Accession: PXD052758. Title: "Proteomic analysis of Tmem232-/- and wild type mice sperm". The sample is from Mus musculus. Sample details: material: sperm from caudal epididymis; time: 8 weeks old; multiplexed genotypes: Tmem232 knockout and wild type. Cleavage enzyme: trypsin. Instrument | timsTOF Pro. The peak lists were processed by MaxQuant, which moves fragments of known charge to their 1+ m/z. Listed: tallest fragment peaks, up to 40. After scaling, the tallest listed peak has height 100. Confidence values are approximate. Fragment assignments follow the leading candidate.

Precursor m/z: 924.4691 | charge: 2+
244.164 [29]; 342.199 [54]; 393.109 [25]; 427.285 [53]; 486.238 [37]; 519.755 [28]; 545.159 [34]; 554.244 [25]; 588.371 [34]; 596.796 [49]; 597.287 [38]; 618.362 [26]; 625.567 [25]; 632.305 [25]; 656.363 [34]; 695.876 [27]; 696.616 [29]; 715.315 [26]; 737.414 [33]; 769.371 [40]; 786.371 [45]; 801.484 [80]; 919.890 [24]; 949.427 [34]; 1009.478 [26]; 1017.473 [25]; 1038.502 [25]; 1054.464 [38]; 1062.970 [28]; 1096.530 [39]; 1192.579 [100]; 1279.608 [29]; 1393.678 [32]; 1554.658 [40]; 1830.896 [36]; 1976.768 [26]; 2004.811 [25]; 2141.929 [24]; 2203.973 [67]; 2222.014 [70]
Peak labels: y2 +PK at 244.16 | y5 +FLN at 618.36 | y8 +PC(+57.02)Y at 1038.50 | y8++ at 519.76 | y10 +PG at 1192.58 | y10++ at 596.80 | y11 +S at 1279.61 | y12 +N at 1393.68 | b3 +IID at 342.20 | b6 +INS at 656.36
Proposed sequence: IIDINSPGPC(+57.02)YFLNPK (0.90)
Modifications: carbamidomethylation on C10 | Formula: C85H130N20O24S | Share of listed intensity explained: 27% | Cleavages seen: 7 of 15 | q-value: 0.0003 | From protein: Protein CIMAP1C (CIMAP1C, Q810P2) | Position in protein: 79-94 | Residues whose order the peaks leave open: I1-D3, P7-G8, P9-Y11, F12-N14, P15-K16